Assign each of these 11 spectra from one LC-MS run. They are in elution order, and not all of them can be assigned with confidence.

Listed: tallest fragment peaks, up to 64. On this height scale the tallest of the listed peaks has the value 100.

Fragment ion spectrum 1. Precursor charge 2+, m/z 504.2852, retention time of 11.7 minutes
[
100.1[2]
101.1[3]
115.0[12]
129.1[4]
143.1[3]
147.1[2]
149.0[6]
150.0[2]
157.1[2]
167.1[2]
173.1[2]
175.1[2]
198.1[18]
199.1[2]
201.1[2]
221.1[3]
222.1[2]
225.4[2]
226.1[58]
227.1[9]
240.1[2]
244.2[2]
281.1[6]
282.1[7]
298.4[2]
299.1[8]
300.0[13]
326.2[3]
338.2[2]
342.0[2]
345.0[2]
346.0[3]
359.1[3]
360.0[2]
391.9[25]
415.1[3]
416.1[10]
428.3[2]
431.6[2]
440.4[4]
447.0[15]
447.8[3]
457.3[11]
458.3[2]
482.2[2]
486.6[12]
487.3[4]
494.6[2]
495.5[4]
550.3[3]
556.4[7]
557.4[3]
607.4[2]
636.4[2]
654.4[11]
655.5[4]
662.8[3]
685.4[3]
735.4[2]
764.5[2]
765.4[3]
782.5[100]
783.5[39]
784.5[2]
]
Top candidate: PQPEVPGRK
Probability correct: 99%
Modified residues: none
Order not fixed by the main ion series: P1-Q2, P6-R8
Fragment assignments: y1-H2O 129.1, y1 147.1, a2 198.1, b2 226.1, y7++ 391.9, y4-NH3 440.4, y8-H2O++ 447.0, y4 457.3, y4 iso1 458.3, y5 556.4, y5 iso1 557.4, y6 685.4, y7-NH3 765.4, y7 782.5, y7 iso1 783.5

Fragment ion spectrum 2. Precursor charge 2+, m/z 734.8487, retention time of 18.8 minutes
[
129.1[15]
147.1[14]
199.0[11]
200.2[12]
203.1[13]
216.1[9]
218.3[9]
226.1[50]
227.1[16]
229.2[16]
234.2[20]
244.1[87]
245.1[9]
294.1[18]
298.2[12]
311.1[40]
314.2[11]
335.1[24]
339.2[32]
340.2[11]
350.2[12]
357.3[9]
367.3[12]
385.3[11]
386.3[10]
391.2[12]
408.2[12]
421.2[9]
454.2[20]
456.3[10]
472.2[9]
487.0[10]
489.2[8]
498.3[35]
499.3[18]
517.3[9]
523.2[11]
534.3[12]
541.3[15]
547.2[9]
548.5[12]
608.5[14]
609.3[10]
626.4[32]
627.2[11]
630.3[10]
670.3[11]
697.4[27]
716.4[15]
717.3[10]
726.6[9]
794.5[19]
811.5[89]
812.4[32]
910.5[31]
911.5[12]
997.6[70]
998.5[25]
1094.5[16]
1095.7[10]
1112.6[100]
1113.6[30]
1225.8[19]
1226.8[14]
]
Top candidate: ENIN[Deamidated]SVNAQYTSK
Probability correct: 98%
Modified residues: deamidation on N4
Order not fixed by the main ion series: E1-N2
Fragment assignments: y1-H2O 129.1, y1 147.1, a2 216.1, b2-H2O 226.1, y2 234.2, b2 244.1, y3 335.1, b3-H2O 339.2, b3 357.3, b4-H2O 454.2, b4 472.2, y4 498.3, b5-H2O 541.3, y5 626.4, y5 iso1 627.2, a6 630.3, y6 697.4, y7 811.5, y7 iso1 812.4, y8 910.5, y8 iso1 911.5, y9 997.6, y9 iso1 998.5, y10-H2O 1094.5, y10-H2O iso1 1095.7, y10 1112.6, y10 iso1 1113.6, y11 1225.8, y11 iso1 1226.8

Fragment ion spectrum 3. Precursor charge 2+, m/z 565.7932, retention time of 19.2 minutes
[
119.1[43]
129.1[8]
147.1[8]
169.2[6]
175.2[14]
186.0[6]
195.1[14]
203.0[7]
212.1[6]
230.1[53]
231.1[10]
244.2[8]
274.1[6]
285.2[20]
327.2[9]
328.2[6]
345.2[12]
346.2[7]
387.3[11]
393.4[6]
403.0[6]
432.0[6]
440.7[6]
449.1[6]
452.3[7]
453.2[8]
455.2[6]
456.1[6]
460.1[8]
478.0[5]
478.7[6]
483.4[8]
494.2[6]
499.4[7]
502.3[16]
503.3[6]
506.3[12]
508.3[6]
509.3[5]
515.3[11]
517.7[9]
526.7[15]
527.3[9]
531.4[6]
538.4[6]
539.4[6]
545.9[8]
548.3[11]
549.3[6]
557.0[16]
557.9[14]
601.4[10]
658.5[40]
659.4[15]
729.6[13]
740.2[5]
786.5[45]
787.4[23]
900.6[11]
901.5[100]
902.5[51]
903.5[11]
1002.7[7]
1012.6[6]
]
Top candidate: TQDGAGVN[Deamidated]LVR
Probability correct: 98%
Modified residues: deamidation on N8
Order not fixed by the main ion series: none
Fragment assignments: y1 175.2, b2-H2O 212.1, b2 230.1, y2 274.1, b3-H2O 327.2, b3 345.2, y3 387.3, b5-H2O 455.2, y4 502.3, y4 iso1 503.3, y10-H2O++ 506.3, y10++ 515.3, precursor-H2O++ 557.0, y5 601.4, y6 658.5, y6 iso1 659.4, y7 729.6, y8 786.5, y8 iso1 787.4, y9 901.5, y9 iso1 902.5, y10-NH3 1012.6

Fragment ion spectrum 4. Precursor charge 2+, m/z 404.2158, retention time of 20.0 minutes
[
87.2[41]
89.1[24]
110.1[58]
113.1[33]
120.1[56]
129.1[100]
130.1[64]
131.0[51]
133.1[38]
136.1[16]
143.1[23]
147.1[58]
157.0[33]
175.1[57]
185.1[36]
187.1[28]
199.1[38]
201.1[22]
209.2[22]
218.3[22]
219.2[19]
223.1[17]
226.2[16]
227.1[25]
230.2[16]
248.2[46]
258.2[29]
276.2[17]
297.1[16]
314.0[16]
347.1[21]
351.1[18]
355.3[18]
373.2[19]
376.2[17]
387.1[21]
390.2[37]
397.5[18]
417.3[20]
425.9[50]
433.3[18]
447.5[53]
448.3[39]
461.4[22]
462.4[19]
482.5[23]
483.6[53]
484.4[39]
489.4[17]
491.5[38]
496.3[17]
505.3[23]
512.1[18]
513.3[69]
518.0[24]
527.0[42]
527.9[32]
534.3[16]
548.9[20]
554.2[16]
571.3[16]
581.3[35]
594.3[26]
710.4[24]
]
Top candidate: PESFVTK
Probability correct: 99%
Modified residues: none
Order not fixed by the main ion series: none
Fragment assignments: imm F 120.1, y1-H2O 129.1, y1 147.1, a2 199.1, b2-H2O 209.2, b2 227.1, y2 248.2, b3 314.0, y3 347.1, y5 581.3, y6 710.4

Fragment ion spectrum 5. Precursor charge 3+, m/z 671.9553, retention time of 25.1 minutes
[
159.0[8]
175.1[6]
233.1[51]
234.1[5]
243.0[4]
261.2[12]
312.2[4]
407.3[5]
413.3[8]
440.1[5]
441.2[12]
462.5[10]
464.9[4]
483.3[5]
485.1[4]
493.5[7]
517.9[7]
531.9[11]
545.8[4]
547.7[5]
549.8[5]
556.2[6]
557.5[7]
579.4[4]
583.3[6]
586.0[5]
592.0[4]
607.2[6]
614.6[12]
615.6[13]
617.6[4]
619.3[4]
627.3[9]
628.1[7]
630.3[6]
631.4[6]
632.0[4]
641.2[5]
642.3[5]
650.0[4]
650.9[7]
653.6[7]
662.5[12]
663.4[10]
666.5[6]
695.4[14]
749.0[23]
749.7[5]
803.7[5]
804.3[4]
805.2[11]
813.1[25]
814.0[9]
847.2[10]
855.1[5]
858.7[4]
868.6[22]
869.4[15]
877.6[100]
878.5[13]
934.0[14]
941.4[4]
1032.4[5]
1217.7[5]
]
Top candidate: FIEQSETSEQWADEHR with a sodium ion in place of a proton (+21.982 Da); the site is not settled
Probability correct: 90%
Fragment assignments: imm W 159.0, y1 175.1, a2 233.1, b2 261.2, y2 312.2, y6++ 407.3, y3 441.2, y4 556.2, y5 627.3, y12++ 749.0, y13++ 813.1, y14-H2O++ 868.6, y14++ 877.6, y15++ 934.0, y7 941.4

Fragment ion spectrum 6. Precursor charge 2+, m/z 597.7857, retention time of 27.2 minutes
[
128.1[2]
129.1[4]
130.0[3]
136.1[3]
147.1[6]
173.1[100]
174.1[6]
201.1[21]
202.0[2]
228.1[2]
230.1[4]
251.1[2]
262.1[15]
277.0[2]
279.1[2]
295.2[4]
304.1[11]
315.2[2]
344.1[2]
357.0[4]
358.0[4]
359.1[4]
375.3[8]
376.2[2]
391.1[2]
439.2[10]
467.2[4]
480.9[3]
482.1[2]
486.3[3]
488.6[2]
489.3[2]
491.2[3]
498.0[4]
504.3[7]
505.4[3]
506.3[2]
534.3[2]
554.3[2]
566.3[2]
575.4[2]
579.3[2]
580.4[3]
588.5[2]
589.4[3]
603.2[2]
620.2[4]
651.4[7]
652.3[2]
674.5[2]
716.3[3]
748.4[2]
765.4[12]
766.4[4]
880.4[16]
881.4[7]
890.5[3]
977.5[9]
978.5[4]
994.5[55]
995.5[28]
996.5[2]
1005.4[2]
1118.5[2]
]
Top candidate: SLNDNFEIN[Deamidated]K
Probability correct: 99%
Modified residues: deamidation on N9
Order not fixed by the main ion series: S1-L2
Fragment assignments: y1-H2O 129.1, y1 147.1, a2 173.1, b2 201.1, y2 262.1, b3 315.2, y3 375.3, y3 iso1 376.2, y4-H2O 486.3, y4 504.3, y4 iso1 505.4, y5 651.4, y5 iso1 652.3, y6-NH3 748.4, y6 765.4, y6 iso1 766.4, y7 880.4, y7 iso1 881.4, y8-NH3 977.5, y8-NH3 iso1 978.5, y8 994.5, y8 iso1 995.5

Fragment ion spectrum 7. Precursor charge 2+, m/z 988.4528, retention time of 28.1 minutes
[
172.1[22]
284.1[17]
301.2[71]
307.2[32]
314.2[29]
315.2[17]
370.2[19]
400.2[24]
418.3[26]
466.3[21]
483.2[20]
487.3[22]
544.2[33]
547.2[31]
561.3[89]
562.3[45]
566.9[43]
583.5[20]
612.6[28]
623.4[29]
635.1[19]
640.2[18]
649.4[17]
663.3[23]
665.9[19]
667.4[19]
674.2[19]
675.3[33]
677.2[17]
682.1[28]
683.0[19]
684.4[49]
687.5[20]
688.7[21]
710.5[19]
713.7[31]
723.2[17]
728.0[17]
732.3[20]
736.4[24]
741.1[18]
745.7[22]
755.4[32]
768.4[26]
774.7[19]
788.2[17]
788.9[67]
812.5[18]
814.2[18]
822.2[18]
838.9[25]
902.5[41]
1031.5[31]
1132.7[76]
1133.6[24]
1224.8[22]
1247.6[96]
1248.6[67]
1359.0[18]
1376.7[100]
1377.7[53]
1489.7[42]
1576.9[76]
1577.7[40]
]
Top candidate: GNEVSIEN[Deamidated]TEFAHEGVSR
Probability correct: 99%
Modified residues: deamidation on N8
Order not fixed by the main ion series: G1-N2, G15-R18
Fragment assignments: b2 172.1, b3-NH3 284.1, b3 301.2, b4 400.2, y4 418.3, b5 487.3, y5 547.2, y10++ 566.9, b6-NH3 583.5, y6-NH3 667.4, y6 684.4, y13-H2O++ 736.4, y13++ 745.7, y7 755.4, y14++ 788.9, y8 902.5, y9 1031.5, y10 1132.7, y10 iso1 1133.6, y11 1247.6, y11 iso1 1248.6, y12 1376.7, y12 iso1 1377.7, y13 1489.7, y14 1576.9, y14 iso1 1577.7

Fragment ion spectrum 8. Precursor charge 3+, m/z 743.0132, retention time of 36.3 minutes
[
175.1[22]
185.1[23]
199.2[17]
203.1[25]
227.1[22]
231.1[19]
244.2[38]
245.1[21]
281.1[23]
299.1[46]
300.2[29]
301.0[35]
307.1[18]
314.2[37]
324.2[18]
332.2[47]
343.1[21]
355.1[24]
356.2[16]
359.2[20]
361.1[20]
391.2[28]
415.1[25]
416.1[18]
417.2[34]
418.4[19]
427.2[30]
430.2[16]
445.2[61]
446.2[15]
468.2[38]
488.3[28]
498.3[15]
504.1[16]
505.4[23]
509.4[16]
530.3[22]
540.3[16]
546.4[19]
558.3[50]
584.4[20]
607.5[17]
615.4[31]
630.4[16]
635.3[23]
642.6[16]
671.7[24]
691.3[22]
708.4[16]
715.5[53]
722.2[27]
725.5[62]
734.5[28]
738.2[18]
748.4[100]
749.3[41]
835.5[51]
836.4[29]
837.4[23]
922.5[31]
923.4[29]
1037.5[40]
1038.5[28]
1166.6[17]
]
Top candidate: TTEIIIDSSTEDSSGAN[Deamidated]NFPK
Probability correct: 90%
Alternative assignments: TTEIIIDSSTEDSSGANN[Deamidated]FPK (confidence 5%)
Modified residues: deamidation on N17
Order not fixed by the main ion series: I6-T10, A16-N17, P20-K21
Fragment assignments, assuming the first: a2 175.1, b2-H2O 185.1, b2 203.1, y2-NH3 227.1, y2 244.2, b3-H2O 314.2, b3 332.2, y3 391.2, a4 417.2, b4-H2O 427.2, b4 445.2, b4 iso1 446.2, y4-NH3 488.3, y4 505.4, b5-H2O 540.3, b5 558.3, y6 691.3, y7 748.4, y7 iso1 749.3, y8 or y16++ 835.5, y9 922.5, y10 1037.5, y10 iso1 1038.5, y11 1166.6

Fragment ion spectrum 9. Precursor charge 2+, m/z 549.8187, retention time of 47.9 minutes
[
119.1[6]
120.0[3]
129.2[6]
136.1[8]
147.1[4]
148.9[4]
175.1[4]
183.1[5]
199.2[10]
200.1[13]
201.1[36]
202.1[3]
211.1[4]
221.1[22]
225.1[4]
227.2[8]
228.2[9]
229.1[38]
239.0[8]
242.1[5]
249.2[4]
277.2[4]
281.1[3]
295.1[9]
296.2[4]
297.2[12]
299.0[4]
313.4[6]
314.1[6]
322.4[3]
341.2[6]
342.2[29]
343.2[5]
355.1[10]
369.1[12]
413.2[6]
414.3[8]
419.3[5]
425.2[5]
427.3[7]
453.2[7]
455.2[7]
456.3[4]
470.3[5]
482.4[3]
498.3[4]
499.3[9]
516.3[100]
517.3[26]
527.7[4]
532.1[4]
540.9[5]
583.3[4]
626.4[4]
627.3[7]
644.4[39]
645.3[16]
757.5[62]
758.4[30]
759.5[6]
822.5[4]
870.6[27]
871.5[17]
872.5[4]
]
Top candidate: N[Deamidated]LILQPPFR
Probability correct: 98%
Modified residues: deamidation on N1
Order not fixed by the main ion series: N1-L2, P7-F8
Fragment assignments: y1 175.1, a2 201.1, b2-H2O 211.1, b2 229.1, b3 342.2, y3 419.3, b4 455.2, y4-H2O 498.3, y4-NH3 499.3, y4 516.3, y4 iso1 517.3, y5-H2O 626.4, y5 644.4, y5 iso1 645.3, y6 757.5, y6 iso1 758.4, y7 870.6, y7 iso1 871.5

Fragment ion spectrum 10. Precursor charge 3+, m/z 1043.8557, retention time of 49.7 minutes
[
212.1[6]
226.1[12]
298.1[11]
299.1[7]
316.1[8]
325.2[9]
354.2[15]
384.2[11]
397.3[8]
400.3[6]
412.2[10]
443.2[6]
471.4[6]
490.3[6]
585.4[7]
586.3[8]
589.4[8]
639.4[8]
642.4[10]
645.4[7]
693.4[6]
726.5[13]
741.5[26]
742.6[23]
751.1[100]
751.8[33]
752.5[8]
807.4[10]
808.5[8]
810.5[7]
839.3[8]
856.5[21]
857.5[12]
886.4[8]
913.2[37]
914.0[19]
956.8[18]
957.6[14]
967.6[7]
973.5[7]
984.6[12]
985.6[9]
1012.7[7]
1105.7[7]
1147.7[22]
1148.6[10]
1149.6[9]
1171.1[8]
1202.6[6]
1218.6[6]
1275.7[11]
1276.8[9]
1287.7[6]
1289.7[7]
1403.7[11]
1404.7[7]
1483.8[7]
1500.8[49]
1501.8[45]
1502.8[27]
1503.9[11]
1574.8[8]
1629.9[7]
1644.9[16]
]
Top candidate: DLSVSGTMLSGGISPNIPQQYQN[Deamidated]GVNAGPVK
Probability correct: 75%
Alternative assignments: DLSVSGTMLSGGISPNIPQQYQNGVN[Deamidated]AGPVK (confidence 20%)
Fragment assignments, assuming the first: b2-NH3 212.1, b3-H2O 298.1, b3 316.1, y3-H2O 325.2, b4-H2O 397.3, y4 400.3, y5 471.4, y6 585.4, b7-H2O 642.4, y8 741.5, y14++ 751.1, y15++ 807.4, y9 856.5, y9 iso1 857.5, b9-H2O 886.4, y17++ 913.2, y18++ 956.8, y10-NH3 967.6, b10-H2O 973.5, y10 984.6, y10 iso1 985.6, b12 1105.7, y11 1147.7, y11 iso1 1148.6, b13 1218.6, y12 1275.7, y12 iso1 1276.8, b14-H2O 1287.7, y13 1403.7, y13 iso1 1404.7, y14 1500.8, y14 iso1 1501.8, b17 1629.9

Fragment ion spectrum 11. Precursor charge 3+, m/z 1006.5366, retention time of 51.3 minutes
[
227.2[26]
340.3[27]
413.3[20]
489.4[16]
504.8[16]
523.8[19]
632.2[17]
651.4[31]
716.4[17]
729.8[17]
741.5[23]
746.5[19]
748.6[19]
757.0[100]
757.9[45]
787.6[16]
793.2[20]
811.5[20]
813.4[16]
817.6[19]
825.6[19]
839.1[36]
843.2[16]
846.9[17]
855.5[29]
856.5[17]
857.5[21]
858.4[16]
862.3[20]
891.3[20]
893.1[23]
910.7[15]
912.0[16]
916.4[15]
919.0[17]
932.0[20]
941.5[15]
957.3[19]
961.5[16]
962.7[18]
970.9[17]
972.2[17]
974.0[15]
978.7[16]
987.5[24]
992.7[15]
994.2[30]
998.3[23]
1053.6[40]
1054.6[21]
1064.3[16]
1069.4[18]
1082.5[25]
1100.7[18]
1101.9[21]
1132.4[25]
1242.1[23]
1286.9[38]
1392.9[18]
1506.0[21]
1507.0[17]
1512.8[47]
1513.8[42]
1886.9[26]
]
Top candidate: PIIFAQANPTPEILPEDALEAGAAVVGTGR
Probability correct: 90%
Modified residues: none
Order not fixed by the main ion series: P1-A7, P9-T10, P11-I13, P15-E16, D17-A18, E20-A21, G22-V25, V26-R30
Fragment assignments: y5 489.4, b7 741.5, y16++ 757.0, y9 787.6, b15-H2O++ 793.2, y17++ 813.4, b8 855.5, b8 iso1 856.5, b16-H2O++ 857.5, y20-H2O++ 974.0, y11 987.5, b10 1053.6, b10 iso1 1054.6, y22++ or y12-H2O 1082.5, y12 1100.7, y14 1286.9, b13 1392.9, y16 1512.8, y16 iso1 1513.8

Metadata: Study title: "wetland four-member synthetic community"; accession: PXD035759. Digest: trypsin. Fragmentation by HCD; spectra measured on LTQ Orbitrap Elite. Fragment tolerance: 0.5 m/z.